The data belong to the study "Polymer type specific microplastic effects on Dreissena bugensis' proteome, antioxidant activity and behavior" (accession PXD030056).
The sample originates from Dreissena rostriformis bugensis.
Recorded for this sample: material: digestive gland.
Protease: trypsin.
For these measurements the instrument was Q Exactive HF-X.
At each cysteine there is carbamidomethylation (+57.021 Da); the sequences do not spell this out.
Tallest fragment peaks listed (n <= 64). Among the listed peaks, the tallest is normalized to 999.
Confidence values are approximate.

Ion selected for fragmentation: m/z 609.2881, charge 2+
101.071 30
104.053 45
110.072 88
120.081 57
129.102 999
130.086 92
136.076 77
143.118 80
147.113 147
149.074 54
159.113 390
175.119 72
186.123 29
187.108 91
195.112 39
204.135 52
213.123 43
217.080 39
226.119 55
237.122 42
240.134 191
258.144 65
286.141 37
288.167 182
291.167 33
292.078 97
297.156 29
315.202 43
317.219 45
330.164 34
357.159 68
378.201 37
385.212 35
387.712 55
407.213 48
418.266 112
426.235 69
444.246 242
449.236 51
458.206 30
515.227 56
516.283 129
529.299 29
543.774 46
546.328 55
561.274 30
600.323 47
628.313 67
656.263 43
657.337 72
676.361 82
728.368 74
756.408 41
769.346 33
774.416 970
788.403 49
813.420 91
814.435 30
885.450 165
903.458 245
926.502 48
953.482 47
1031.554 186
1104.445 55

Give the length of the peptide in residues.
Peptide length = 11 residues.

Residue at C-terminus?
Lysine, i.e. K.

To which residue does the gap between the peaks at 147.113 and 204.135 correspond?
The difference is 57.022, which corresponds to glycine (G), residue mass 57.021.

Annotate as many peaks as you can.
[(147.11, "y1 +K"), (204.14, "y2 +G"), (291.17, "y3 +S"), (378.20, "y4 +S"), (449.24, "y5 +A"), (676.36, "y7 +NI"), (813.42, "y8 +H"), (407.21, "y8 2+"), (926.50, "y9 +L"), (543.77, "y10 2+ +C"), (292.08, "b2 +MC"), (656.26, "b5 +LHN"), (769.35, "b6 +I"), (129.10, "y1-H2O"), (130.09, "y1-NH3"), (186.12, "y2-H2O"), (187.11, "y2-NH3"), (104.05, "Imm-M"), (110.07, "Imm-H")]

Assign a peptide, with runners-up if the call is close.
MCLHNIASSGK [high]

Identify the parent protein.
Alpha-1,4 glucan phosphorylase (DPMN_089197, A0A9D4KVI1, Dreissena polymorpha), residues 720 to 730; the same sequence is also encoded elsewhere (other genes: 1).

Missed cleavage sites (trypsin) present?
Count: 0.